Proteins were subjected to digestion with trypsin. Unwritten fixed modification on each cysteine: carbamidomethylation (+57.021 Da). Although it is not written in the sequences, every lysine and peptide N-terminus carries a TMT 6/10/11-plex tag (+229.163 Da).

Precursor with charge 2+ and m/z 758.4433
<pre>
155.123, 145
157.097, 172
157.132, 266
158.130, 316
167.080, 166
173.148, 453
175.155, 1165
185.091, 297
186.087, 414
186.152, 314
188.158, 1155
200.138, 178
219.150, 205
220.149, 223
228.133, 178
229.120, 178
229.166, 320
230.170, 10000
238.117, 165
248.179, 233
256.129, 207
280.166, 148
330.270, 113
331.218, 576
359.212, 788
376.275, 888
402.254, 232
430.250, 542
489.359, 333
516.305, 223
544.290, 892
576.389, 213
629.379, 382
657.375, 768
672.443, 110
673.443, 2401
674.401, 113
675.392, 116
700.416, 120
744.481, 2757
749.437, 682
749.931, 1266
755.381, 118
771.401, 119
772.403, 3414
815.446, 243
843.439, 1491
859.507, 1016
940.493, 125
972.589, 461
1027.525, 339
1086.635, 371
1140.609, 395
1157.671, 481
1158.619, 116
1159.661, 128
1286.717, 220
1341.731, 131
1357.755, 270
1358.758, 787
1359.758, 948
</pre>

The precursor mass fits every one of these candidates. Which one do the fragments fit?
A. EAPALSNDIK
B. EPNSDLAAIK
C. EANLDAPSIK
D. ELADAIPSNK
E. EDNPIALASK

Candidate C. For the b and y ions, the match counts are 8 for A, 6 for B, 18 for C, 5 for D and 4 for E.

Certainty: high, 99%
Ions assigned: 157.097 (int. PS-CO), 167.080 (int. PS-H2O), 185.091 (int. PS), 186.087 (int. AN), 200.138 (int. NL-CO), 228.133 (int. NL), 229.120 (int. LD), 230.170 (cleaved tag), 238.117 (int. APS-H2O), 256.129 (int. APS), 331.218 (a1), 359.212 (b1), 376.275 (y1), 402.254 (a2), 430.250 (b2), 489.359 (y2), 544.290 (b3), 576.389 (y3), 629.379 (a4), 657.375 (b4), 673.443 (y4), 744.481 (y5), 749.437 (precursor-H2O^2), 749.931 (precursor-NH3^2), 755.381 (b5-NH3), 772.403 (b5), 815.446 (a6), 843.439 (b6), 859.507 (y6), 940.493 (b7), 972.589 (y7), 1027.525 (b8), 1086.635 (y8), 1140.609 (b9), 1157.671 (y9)